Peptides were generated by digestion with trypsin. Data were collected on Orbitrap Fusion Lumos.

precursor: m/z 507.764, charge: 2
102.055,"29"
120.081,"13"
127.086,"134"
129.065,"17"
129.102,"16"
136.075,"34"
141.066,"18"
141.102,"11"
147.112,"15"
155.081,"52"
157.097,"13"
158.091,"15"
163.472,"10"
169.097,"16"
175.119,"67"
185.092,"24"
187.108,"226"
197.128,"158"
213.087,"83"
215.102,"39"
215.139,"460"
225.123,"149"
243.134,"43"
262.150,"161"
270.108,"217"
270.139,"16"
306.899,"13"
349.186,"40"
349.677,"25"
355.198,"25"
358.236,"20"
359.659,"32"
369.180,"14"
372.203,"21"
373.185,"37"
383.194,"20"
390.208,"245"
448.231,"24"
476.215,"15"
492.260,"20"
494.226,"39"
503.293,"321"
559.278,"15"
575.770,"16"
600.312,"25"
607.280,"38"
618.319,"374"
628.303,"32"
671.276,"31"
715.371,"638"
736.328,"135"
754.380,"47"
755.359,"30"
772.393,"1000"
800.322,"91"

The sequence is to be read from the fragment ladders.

At charge 2+, a precursor m/z of 507.764 gives a neutral mass of 1013.513 Da.

With water plus a proton (19.018) as the starting point, the y ladder from the C-terminus reads:
y1 175.119: +156.101 = R
y2 262.150: +87.031 = S
y3 390.208: +128.058 = Q
y4 503.293: +113.085 = L/I
y5 618.319: +115.026 = D
y6 715.371: +97.052 = P
y7 772.393: +57.022 = G
Between the last y ion and the whole peptide (MH+): 242.13 = possibly E + L/I, or K + N

What the steps support is [242.13 Da]GPDLQSR; they leave the rest open. Each L may be isoleucine.

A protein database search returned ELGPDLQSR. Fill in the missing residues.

The gap of 242.13 is EL, calculated 242.127.
Calculated mass 1013.514 Da; observed 1013.513 Da.

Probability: 0.99
Explained peaks: {"175.119": "y1", "262.150": "y2", "390.208": "y3", "503.293": "y4", "618.319": "y5", "715.371": "y6", "772.393": "y7", "243.134": "b2", "158.091": "y1-NH3", "373.185": "y3-NH3", "600.312": "y5-H2O", "349.186": "y6-H2O^2", "349.677": "y6-NH3^2", "754.380": "y7-H2O", "755.359": "y7-NH3", "225.123": "b2-H2O", "494.226": "b5-H2O", "102.055": "a1", "215.139": "a2", "127.086": "int. GP-CO", "155.081": "int. GP", "185.092": "int. PD-CO", "213.087": "int. PD", "270.108": "int. GPD", "383.194": "int. LGPD"}